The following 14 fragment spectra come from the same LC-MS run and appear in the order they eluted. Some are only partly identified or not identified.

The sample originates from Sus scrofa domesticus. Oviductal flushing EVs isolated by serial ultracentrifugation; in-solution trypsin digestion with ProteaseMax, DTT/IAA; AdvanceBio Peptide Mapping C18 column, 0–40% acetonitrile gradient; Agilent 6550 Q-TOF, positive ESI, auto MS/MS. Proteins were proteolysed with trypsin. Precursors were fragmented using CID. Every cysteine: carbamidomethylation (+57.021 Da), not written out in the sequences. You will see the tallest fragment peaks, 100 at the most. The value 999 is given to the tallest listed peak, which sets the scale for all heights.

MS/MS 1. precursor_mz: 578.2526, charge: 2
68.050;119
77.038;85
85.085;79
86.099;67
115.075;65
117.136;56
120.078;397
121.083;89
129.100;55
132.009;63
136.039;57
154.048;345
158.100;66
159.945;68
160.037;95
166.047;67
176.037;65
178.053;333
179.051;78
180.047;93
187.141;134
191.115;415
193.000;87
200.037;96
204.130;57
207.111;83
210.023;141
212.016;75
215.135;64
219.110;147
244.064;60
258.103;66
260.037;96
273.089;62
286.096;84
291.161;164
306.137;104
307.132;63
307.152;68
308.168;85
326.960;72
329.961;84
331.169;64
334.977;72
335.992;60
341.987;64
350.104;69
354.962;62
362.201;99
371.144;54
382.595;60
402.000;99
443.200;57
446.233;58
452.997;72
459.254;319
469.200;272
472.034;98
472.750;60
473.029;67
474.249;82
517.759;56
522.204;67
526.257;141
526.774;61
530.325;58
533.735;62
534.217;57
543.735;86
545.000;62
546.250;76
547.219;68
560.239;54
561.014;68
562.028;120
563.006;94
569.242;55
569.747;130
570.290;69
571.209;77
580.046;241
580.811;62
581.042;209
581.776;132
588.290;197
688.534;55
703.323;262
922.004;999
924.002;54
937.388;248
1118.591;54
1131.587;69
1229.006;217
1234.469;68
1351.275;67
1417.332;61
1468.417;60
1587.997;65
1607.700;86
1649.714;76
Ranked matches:
#1 AFSM[+15.9949]DEPASGK - 0.99
Identified fragments: 120.078 (imm. F); 121.083 (imm. F 13C); 129.100 (y1-H2O); 191.115 (a2); 204.130 (y2); 219.110 (b2); 291.161 (y3); 306.137 (b3); 362.201 (y4); 459.254 (y5); 469.200 (y9^2+); 533.735 (y10-H2O^2+); 534.217 (y10-NH3^2+); 546.250 (parent-CH4SO^2+); 569.242 (parent-H2O^2+); 569.747 (parent-NH3^2+); 570.290 (y6-H2O); 588.290 (y6); 703.323 (y7); 937.388 (y9)

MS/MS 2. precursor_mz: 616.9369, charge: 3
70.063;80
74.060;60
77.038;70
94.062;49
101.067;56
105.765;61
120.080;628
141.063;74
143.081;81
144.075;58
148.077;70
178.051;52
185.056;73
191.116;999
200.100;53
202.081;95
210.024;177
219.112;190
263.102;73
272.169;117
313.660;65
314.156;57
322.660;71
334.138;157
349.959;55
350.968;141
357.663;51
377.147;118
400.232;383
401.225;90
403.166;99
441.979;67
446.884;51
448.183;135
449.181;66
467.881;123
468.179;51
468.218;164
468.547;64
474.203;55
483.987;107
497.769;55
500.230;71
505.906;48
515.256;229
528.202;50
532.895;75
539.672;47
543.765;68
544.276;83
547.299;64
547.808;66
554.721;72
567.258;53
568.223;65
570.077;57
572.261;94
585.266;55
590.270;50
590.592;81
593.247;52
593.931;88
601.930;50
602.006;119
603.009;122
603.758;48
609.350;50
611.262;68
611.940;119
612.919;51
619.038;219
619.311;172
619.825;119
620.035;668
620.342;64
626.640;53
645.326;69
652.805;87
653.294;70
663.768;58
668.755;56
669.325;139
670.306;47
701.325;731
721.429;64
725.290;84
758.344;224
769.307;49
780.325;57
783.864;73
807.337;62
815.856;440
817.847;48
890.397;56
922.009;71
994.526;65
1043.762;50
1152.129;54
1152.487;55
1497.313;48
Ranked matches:
#1 AFDNPAM[+15.9949]DKEAQDGAPR - 0.99
Identified fragments: 70.063 (imm. P); 120.080 (imm. F); 191.116 (a2); 219.112 (b2); 263.102 (internal FD); 272.169 (y2); 334.138 (b3); 377.147 (internal FDN); 400.232 (y4); 448.183 (b4); 515.256 (y5); 528.202 (b5-NH3); 543.765 (y10^2+); 603.758 (b11^2+); 611.262 (parent-NH3^3+); 652.805 (y12^2+); 669.325 (y13-CH4SO^2+); 701.325 (y13^2+); 725.290 (b13^2+); 758.344 (y14^2+); 780.325 (b15-H2O^2+); 783.864 (y15-CH4SO^2+); 807.337 (y15-NH3^2+); 815.856 (y15^2+)

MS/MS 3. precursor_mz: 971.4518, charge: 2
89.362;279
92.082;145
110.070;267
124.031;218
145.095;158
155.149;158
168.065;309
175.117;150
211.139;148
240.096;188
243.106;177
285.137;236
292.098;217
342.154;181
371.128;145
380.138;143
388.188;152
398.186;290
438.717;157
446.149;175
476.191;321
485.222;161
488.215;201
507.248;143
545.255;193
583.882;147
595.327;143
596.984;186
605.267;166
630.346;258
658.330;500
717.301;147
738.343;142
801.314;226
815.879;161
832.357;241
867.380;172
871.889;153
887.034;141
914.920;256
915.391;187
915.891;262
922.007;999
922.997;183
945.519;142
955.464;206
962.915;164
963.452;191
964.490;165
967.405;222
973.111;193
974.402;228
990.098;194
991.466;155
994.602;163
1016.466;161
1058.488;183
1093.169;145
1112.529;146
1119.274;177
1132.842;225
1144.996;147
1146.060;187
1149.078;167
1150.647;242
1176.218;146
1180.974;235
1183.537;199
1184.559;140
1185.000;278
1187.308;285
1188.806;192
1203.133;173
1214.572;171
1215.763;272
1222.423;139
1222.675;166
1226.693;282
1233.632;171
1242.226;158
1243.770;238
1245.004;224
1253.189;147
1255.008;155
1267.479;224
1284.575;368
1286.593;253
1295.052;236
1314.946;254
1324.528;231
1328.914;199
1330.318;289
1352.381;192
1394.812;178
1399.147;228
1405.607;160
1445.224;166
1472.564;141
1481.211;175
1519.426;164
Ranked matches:
#1 IPYHFPEAGVPENSNDR - 0.90
Identified fragments: 110.070 (imm. H); 175.117 (y1); 485.222 (y9-H2O^2+); 605.267 (y5); 658.330 (b5); 914.920 (y16^2+); 955.464 (b8); 1058.488 (y10); 1284.575 (y12)

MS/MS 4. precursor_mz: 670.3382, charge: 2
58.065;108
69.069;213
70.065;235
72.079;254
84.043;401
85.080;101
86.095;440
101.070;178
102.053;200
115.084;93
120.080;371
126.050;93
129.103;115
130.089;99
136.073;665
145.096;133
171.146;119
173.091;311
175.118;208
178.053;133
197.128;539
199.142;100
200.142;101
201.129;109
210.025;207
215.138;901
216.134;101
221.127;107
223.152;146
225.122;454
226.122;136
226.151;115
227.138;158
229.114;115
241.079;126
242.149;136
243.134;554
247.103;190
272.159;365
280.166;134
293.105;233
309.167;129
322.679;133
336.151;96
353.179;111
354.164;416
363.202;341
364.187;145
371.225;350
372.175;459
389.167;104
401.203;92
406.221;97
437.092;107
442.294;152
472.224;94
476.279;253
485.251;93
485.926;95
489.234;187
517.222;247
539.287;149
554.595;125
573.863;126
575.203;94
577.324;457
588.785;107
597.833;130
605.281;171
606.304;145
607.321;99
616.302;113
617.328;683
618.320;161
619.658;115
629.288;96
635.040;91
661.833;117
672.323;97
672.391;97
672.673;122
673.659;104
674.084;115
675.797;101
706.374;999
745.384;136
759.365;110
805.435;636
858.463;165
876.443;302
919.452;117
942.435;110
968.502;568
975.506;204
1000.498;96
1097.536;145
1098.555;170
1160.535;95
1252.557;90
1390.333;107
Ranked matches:
#1 ELEYVETITSR - 0.99
Identified fragments: 72.079 (imm. V); 84.043 (imm. E-H2O); 86.095 (imm. L/I); 102.053 (a1); 136.073 (imm. Y); 175.118 (y1); 215.138 (a2); 225.122 (b2-H2O); 243.134 (b2); 280.166 (y5-H2O^2+); 354.164 (b3-H2O); 363.202 (y3); 372.175 (b3); 476.279 (y4); 517.222 (b4-H2O); 577.324 (y5); 616.302 (b5-H2O); 661.833 (parent-NH3^2+); 706.374 (y6); 805.435 (y7); 968.502 (y8); 1097.536 (y9)

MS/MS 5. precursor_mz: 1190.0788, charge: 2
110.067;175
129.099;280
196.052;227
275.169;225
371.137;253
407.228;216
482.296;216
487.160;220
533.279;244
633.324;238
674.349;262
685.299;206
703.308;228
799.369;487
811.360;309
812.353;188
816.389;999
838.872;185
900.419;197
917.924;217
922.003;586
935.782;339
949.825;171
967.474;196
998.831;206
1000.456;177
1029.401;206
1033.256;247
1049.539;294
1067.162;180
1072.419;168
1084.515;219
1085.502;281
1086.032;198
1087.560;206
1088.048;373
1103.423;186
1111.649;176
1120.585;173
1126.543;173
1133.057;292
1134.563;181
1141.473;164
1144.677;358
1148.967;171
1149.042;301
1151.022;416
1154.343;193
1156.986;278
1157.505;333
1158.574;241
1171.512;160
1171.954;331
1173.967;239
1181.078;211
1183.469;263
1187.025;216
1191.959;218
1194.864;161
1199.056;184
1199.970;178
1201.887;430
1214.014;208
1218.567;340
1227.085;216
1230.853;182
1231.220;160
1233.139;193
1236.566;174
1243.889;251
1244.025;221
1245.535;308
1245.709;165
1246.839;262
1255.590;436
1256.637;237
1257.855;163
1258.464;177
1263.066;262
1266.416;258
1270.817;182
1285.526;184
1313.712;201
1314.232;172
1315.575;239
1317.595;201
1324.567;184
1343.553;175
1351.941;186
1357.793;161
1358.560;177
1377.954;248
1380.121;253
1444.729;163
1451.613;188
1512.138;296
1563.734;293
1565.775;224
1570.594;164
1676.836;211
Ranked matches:
#1 NPGM[+15.9949]SSLLPSGAEVLNYSEAAQK - 0.90
Identified fragments: 275.169 (y2); 633.324 (y6); 685.299 (b7-H2O); 703.308 (b7); 799.369 (b8-NH3); 816.389 (b8); 1000.456 (b10); 1084.515 (y21^2+); 1133.057 (y22^2+); 1181.078 (parent-H2O^2+); 1563.734 (y15); 1565.775 (b16-H2O); 1676.836 (y16)

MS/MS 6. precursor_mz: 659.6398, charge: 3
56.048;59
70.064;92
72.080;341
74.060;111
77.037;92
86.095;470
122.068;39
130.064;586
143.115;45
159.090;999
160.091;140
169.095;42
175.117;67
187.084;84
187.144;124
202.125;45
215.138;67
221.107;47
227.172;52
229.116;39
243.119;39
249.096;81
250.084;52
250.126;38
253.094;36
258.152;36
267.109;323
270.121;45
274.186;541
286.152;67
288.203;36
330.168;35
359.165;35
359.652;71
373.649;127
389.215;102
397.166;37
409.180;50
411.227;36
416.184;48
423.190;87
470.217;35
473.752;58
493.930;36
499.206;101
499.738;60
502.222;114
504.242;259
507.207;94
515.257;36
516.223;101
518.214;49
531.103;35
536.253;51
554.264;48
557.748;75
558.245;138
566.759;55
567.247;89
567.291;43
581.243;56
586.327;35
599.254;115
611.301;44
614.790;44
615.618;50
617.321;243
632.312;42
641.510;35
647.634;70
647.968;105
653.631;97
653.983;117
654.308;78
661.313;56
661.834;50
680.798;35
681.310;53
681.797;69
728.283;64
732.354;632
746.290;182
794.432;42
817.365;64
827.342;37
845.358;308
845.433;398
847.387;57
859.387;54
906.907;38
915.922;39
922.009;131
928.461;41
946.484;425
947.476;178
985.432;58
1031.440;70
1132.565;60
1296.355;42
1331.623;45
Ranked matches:
#1 EHFGGAM[+15.9949]VWTLDLDDVR - 0.99
Identified fragments: 72.080 (imm. V); 74.060 (imm. T); 86.095 (imm. L/I); 159.090 (imm. W); 175.117 (y1); 187.144 (internal TL-CO); 215.138 (internal TL); 249.096 (b2-H2O); 267.109 (b2); 274.186 (y2); 330.168 (internal TLD); 373.649 (b7^2+); 389.215 (y3); 423.190 (b8^2+); 473.752 (y8^2+); 504.242 (y4); 516.223 (b9^2+); 557.748 (b10-H2O^2+); 581.243 (b6-H2O); 599.254 (b6); 617.321 (y5); 653.631 (parent-H2O^3+); 680.798 (b12^2+); 681.310 (y11-NH3^2+); 728.283 (b7-H2O); 732.354 (y6); 746.290 (b7); 817.365 (a8); 827.342 (b8-H2O); 845.358 (b8); 845.433 (y7); 847.387 (y15-NH3^2+); 915.922 (y16-NH3^2+); 928.461 (y8-H2O); 946.484 (y8); 1031.440 (b9); 1132.565 (y9)

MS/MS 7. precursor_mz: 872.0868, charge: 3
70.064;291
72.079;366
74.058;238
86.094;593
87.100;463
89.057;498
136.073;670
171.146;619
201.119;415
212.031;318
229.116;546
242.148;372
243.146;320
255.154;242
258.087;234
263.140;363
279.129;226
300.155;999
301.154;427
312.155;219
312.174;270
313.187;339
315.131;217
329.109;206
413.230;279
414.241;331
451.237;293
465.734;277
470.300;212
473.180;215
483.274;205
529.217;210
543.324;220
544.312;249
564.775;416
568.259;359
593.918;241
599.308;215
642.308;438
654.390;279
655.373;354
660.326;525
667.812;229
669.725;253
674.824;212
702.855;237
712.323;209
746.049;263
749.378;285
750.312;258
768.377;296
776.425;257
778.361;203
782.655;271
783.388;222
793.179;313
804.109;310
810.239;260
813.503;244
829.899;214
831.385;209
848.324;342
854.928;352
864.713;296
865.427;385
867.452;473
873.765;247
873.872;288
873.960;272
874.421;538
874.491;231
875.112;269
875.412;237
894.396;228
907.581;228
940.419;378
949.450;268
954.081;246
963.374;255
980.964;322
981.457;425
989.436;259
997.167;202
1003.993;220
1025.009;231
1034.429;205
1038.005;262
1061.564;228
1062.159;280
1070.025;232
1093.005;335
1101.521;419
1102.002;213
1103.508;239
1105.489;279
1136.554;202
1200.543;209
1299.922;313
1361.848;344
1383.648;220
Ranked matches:
#1 DLAIQLGM[+15.9949]LDPAEKDEQGMPVTAR - 0.85
#2 DLAIQLGMLDPAEKDEQGM[+15.9949]PVTAR - 0.05
Identified fragments for the first candidate: 70.064 (imm. P); 72.079 (imm. V); 86.094 (imm. L/I); 229.116 (b2); 300.155 (b3); 543.324 (y5); 654.390 (b6); 980.964 (y18^2+); 981.457 (y18^2+ 13C); 1093.005 (y20-NH3^2+); 1101.521 (y20^2+); 1103.508 (y10)

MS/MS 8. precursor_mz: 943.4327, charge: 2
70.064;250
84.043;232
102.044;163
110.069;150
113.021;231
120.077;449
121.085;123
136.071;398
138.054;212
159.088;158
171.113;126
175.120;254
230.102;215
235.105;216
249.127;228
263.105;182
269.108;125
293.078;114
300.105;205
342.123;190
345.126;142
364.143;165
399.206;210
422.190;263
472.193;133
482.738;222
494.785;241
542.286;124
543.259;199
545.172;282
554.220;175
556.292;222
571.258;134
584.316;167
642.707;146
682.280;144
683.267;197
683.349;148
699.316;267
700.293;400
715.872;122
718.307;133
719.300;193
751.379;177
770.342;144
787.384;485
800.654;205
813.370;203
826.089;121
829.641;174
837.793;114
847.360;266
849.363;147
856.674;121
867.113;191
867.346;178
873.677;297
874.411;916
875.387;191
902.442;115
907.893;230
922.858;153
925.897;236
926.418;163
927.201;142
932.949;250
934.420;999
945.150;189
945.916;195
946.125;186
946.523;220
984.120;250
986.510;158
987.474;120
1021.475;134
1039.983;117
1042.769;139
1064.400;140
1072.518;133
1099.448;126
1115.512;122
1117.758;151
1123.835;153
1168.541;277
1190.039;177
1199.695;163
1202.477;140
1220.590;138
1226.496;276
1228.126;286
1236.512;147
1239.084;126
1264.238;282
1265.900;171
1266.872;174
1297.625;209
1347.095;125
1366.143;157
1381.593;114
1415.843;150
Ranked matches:
#1 EPFDTQFFSPFGSSHR - 0.90
Identified fragments: 70.064 (imm. P); 84.043 (imm. E-H2O); 110.069 (imm. H); 175.120 (y1); 399.206 (y3); 543.259 (y5); 699.316 (y12^2+); 700.293 (b6-H2O); 718.307 (b6); 770.342 (y7-NH3); 787.384 (y7); 847.360 (b7-H2O); 874.411 (y8); 934.420 (parent-H2O^2+); 1021.475 (y9); 1099.448 (b9); 1168.541 (y10)

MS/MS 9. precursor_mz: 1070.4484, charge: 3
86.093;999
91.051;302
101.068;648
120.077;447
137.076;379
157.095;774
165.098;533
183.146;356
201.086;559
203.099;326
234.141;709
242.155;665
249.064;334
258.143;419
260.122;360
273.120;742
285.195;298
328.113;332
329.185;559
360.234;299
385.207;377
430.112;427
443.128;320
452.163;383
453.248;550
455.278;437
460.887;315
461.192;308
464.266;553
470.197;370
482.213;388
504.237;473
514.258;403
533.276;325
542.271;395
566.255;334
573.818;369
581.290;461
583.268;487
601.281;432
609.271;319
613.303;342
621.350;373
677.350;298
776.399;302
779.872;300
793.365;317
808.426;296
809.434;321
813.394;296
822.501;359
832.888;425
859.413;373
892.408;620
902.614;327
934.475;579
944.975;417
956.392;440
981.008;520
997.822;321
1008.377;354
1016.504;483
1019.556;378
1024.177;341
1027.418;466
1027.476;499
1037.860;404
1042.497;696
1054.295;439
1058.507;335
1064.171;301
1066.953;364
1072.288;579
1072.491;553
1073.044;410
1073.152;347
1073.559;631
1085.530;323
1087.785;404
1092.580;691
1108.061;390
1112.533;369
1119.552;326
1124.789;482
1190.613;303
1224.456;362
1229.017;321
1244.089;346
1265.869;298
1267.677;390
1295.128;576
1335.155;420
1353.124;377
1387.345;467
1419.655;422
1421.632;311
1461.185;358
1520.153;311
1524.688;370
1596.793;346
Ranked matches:
#1 GSLQPGHM[+15.9949]YEM[+15.9949]ESEFQGELADDLAGFYR - 0.55
#2 another sequence or form - 0.45
Identified fragments: 258.143 (b3); 542.271 (y4); 613.303 (y5); 1027.476 (y9)

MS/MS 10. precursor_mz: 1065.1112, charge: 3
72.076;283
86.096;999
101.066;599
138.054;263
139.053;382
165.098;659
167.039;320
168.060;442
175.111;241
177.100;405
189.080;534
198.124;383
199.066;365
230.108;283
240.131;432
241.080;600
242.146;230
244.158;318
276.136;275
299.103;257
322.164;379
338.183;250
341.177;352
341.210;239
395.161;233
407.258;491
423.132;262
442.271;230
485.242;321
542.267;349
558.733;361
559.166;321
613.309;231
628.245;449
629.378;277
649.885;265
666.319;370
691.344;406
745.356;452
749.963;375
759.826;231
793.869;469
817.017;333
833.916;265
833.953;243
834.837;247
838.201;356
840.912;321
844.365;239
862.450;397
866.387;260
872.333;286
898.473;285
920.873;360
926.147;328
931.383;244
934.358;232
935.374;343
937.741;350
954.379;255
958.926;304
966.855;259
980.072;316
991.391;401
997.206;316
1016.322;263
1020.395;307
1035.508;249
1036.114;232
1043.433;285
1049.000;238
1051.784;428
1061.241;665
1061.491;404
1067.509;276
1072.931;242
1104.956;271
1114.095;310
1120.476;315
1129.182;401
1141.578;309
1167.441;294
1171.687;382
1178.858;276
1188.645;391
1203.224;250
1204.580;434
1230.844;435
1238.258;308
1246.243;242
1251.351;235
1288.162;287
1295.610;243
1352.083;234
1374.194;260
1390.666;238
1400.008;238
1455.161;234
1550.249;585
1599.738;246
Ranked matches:
#1 GSLQPGHM[+15.9949]YEMESEFQGELADDLAGFYR - 0.40
#2 GSLQPGHMYEM[+15.9949]ESEFQGELADDLAGFYR - 0.15
#3 another sequence or form - 0.45
Identified fragments for the first candidate: 86.096 (imm. L/I); 240.131 (b3-H2O); 338.183 (y2); 485.242 (y3); 542.267 (y4); 558.733 (b10^2+); 613.309 (y5); 934.358 (b16^2+); 954.379 (b17-NH3^2+)

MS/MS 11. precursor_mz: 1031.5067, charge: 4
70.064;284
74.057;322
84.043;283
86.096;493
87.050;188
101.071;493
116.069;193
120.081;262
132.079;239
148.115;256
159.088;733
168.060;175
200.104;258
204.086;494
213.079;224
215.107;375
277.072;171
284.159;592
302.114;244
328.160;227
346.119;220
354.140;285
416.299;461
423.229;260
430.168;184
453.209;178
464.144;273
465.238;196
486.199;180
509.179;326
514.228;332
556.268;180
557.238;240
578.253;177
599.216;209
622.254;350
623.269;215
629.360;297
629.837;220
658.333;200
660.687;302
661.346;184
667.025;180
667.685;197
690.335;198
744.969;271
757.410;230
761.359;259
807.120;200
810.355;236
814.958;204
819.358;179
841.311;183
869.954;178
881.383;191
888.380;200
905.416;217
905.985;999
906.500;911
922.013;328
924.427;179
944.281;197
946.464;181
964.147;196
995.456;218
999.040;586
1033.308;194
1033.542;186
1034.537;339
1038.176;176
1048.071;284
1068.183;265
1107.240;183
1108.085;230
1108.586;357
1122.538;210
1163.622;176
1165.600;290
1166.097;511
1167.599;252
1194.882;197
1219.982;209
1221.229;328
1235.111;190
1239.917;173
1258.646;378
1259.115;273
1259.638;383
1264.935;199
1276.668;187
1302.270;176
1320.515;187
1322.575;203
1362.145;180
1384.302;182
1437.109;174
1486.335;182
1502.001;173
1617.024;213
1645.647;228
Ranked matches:
#1 STIYCNAIAQGGQDQWDFAWGQLQQAQLVNEADKLR - 0.90
Identified fragments: 86.096 (imm. L/I); 101.071 (imm. Q); 120.081 (imm. F); 284.159 (b3-H2O); 346.119 (internal CNA); 416.299 (y3); 423.229 (y7^2+); 465.238 (b4); 810.355 (b7); 905.416 (b8-H2O); 905.985 (y16^2+); 999.040 (y17^2+); 1034.537 (y18^2+); 1108.085 (y19^2+); 1108.586 (y19^2+ 13C); 1122.538 (b10); 1165.600 (y20^2+); 1166.097 (y20^2+ 13C); 1258.646 (y21^2+)

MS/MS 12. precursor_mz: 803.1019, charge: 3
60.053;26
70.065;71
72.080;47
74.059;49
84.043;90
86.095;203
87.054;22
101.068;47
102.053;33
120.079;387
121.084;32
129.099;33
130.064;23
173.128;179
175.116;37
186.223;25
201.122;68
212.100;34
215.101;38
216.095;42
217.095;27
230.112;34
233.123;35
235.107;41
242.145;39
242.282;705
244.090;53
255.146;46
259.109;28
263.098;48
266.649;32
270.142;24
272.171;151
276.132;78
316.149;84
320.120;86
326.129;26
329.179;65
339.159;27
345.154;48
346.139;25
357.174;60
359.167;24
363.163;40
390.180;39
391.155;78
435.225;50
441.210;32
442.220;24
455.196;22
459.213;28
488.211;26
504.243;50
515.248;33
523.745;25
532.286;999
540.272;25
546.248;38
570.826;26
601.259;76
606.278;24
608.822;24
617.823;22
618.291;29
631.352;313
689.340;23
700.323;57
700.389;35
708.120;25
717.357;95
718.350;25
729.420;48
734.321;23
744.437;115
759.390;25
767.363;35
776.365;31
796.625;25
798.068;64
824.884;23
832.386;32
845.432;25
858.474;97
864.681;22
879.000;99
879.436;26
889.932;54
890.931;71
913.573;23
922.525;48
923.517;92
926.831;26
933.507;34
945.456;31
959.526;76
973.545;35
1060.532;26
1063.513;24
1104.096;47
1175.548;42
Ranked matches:
#1 TVDFTSPLFKPQIGFPLGSSLR - 0.90
Identified fragments: 70.065 (imm. P); 72.080 (imm. V); 74.059 (a1); 84.043 (imm. Q-NH3); 86.095 (imm. L/I); 120.079 (imm. F); 121.084 (imm. F 13C); 173.128 (a2); 175.116 (y1); 201.122 (b2); 316.149 (b3); 546.248 (b5-H2O); 608.822 (b11-NH3^2+); 700.389 (y13^2+); 729.420 (y7); 858.474 (y8-H2O); 879.000 (y16^2+); 922.525 (y17^2+); 933.507 (y9); 1060.532 (b20^2+); 1104.096 (y20^2+)

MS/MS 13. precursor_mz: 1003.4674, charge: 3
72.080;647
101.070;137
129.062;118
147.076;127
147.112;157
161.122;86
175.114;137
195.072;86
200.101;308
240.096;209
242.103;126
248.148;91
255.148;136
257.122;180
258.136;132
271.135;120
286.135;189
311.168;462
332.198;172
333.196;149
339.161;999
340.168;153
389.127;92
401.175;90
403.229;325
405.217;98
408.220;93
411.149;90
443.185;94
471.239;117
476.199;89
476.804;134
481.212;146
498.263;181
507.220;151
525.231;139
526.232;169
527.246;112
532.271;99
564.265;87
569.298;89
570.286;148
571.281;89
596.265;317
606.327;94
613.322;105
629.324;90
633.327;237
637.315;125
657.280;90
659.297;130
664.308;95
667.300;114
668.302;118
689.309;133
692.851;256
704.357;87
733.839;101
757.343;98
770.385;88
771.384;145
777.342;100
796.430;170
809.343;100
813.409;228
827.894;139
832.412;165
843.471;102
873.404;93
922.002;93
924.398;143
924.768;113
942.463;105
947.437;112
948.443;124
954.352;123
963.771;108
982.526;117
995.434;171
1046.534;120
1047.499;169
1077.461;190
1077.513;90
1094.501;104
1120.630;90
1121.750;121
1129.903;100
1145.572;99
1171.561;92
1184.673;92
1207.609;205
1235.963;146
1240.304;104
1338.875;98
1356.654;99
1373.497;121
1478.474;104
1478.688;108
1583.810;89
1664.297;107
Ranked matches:
#1 [-17.0265]-QQVEGAAQEAVTAAGAAAQQVVDQATEAGQK - 0.90
Protein's organism: Sus scrofa
Identified fragments: 72.080 (imm. V); 101.070 (imm. Q); 147.112 (y1); 200.101 (internal GAA); 240.096 (b2); 257.122 (internal AGQ); 286.135 (internal VEG); 311.168 (a3); 332.198 (y3); 339.161 (b3); 403.229 (y4); 507.220 (b5-H2O); 525.231 (b5); 532.271 (y5); 596.265 (b6); 633.327 (y6); 637.315 (y12^2+); 667.300 (b7); 704.357 (y7); 777.342 (b8-H2O); 827.894 (y17-NH3^2+); 832.412 (y8); 924.398 (b9); 947.437 (y9); 948.443 (y9 13C); 995.434 (b10); 1077.461 (b11-NH3); 1094.501 (b11); 1145.572 (y11); 1171.561 (y24^2+)

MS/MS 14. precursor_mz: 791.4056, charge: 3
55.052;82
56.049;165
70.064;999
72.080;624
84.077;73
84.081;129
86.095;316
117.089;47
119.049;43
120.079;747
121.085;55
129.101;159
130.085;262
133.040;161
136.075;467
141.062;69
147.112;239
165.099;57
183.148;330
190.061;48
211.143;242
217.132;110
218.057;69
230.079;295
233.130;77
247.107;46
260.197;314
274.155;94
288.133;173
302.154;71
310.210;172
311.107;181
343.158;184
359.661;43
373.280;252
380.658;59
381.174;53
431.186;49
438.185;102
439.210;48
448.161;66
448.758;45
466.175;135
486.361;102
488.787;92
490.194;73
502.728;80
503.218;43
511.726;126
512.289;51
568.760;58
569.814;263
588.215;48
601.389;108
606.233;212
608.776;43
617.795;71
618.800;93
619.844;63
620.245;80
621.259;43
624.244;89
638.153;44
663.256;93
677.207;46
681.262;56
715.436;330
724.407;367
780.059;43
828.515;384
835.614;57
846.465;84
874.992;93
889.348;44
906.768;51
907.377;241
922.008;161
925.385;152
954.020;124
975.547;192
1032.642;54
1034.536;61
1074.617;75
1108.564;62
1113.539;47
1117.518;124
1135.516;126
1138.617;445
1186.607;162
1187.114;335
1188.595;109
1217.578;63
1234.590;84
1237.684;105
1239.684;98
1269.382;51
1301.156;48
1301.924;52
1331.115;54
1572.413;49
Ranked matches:
#1 GTFCGTGPFPLVYM[+15.9949]LNDLLLK - 0.99
Identified fragments: 70.064 (imm. P); 72.080 (imm. V); 84.081 (imm. K-NH3); 86.095 (imm. L/I); 120.079 (imm. F); 129.101 (y1-H2O); 130.085 (y1-NH3); 136.075 (imm. Y); 147.112 (y1); 183.148 (internal PL-CO); 211.143 (internal PL); 218.057 (internal CG); 230.079 (internal ND); 260.197 (y2); 288.133 (b3-H2O); 310.210 (internal PLV); 311.107 (internal YM[+15.9949]); 343.158 (internal LND); 373.280 (y3); 448.161 (b4-H2O); 466.175 (b4); 486.361 (y4); 490.194 (internal M[+15.9949]LND); 569.814 (y9^2+); 601.389 (y5); 606.233 (b6-H2O); 624.244 (b6); 663.256 (b7-H2O); 681.262 (b7); 715.436 (y6); 724.407 (y12^2+); 828.515 (y7); 846.465 (y14^2+); 874.992 (y15^2+); 907.377 (b9-H2O); 925.385 (b9); 954.020 (y17^2+); 975.547 (y8); 1074.617 (y9-CH4SO); 1117.518 (b11-H2O); 1135.516 (b11); 1138.617 (y9); 1186.607 (parent^2+); 1187.114 (parent^2+ 13C); 1234.590 (b12); 1237.684 (y10)